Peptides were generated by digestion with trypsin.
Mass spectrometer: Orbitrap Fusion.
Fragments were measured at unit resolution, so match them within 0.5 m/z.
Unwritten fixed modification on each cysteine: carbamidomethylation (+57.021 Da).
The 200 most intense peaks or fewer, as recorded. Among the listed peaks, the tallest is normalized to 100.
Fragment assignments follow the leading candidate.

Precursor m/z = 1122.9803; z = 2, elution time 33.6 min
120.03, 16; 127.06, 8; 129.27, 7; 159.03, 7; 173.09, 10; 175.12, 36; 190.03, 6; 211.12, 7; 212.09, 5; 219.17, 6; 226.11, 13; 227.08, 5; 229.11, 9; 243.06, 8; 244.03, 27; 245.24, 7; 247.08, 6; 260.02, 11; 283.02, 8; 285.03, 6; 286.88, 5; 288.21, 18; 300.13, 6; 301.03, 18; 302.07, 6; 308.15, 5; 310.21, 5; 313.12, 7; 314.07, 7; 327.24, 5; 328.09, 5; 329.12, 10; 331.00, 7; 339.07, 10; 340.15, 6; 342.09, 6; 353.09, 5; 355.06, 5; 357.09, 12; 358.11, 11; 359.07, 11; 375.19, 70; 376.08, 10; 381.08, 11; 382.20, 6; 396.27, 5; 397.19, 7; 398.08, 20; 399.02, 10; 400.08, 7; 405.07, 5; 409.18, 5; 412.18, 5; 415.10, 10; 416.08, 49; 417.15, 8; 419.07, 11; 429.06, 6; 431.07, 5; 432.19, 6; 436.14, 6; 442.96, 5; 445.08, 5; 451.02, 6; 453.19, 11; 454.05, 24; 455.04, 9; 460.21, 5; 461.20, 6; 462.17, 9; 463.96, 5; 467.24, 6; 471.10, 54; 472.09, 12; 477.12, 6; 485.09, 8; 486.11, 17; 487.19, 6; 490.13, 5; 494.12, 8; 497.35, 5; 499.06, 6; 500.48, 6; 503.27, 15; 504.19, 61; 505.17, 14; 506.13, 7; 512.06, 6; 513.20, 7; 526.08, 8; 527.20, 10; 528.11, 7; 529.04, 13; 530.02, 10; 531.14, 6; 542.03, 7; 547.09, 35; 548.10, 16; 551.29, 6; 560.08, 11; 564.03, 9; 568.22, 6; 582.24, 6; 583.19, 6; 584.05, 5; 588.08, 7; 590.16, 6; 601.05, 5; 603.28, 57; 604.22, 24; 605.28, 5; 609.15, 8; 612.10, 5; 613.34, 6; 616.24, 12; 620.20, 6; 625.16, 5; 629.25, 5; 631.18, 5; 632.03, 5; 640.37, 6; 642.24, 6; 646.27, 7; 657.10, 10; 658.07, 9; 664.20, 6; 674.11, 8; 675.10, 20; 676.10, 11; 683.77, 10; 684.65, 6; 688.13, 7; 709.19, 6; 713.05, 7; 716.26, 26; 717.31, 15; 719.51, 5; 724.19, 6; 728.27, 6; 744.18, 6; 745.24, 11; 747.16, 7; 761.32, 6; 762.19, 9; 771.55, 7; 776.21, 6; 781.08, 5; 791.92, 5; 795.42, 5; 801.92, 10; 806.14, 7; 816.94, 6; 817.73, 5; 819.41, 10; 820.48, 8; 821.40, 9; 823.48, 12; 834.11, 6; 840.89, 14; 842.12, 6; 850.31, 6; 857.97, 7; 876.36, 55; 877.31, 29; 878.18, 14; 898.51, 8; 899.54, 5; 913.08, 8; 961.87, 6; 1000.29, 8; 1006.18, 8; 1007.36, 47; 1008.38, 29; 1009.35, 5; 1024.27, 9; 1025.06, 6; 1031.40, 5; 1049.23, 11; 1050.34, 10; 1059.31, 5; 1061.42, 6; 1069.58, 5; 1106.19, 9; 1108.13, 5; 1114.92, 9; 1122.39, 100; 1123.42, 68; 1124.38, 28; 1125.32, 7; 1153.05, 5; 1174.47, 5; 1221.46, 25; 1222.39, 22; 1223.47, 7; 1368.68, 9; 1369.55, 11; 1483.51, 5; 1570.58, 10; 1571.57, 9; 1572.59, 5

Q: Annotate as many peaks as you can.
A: 375.19 (y3), 504.19 (y4), 603.28 (y5), 876.36 (y7), 416.08 (b4), 1007.36 (y8), 175.12 (y1), 547.09 (b5), 1008.38 (y8 iso1), 716.26 (y6), 1221.46 (y10), 604.22 (y5 iso1), 1222.39 (y10 iso1), 675.10 (b6), 398.08 (b4-H2O), 288.21 (y2), 301.03 (b3), 120.03 (F immonium), 548.10 (b5 iso1), 717.31 (y6 iso1), 505.17 (y4 iso1), 529.04 (b5-H2O), 745.24 (b7-NH3), 1369.55 (b12), 676.10 (b6 iso1), 1570.58 (y13), 657.10 (b6-H2O), 376.08 (y3 iso1), 173.09 (b2), 1571.57 (y13 iso1), 762.19 (b7), 1024.27 (b9), 1368.68 (y11), 417.15 (b4 iso1), 283.02 (b3-H2O), 1006.18 (b9-H2O), 744.18 (b7-H2O), 1483.51 (y12)

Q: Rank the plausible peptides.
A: {"GDQDMQSDFVDMCIVESLR": "high, 99%"}

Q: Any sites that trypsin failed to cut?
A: No missed cleavages.

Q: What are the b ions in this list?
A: b2, b3, b4, b5, b6, b7, b9 and b12.

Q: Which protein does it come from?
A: Integrator complex subunit 6 (IntS6, Q9W485, Drosophila melanogaster), residues 1227 to 1245.

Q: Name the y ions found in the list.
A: y1, y2, y3, y4, y5, y6, y7, y8, y10, y11, y12 and y13.